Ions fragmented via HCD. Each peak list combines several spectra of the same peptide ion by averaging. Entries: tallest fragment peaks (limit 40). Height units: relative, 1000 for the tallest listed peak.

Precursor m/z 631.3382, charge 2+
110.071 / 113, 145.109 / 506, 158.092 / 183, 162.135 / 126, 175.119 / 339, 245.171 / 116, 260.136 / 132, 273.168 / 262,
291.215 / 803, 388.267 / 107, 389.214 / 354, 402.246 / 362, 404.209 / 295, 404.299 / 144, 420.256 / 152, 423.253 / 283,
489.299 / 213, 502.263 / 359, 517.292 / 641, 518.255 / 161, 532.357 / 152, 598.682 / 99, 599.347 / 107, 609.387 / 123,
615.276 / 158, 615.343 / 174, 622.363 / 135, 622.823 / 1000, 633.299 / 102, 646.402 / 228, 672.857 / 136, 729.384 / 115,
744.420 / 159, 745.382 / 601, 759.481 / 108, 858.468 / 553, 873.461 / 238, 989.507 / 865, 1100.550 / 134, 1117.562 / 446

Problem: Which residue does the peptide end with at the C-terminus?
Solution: The residue is arginine (R).

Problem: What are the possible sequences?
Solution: (itraq4)-QMLLNEVDR (prob. 99%)

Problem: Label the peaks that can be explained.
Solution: 175.119 [y1], 389.214 [y3], 518.255 [y4], 745.382 [y6], 858.468 [y7], 989.507 [y8], 273.168 [b1], 404.209 [b2], 517.292 [b3], 744.420 [b5], 873.461 [b6], 158.092 [y1-NH3], 615.276 [y5-NH3], 245.171 [a1], 489.299 [a3], 622.823 [parent-NH3²⁺], 145.109 [intact tag]

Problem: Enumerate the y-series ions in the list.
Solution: y1, y3, y4, y6, y7 and y8.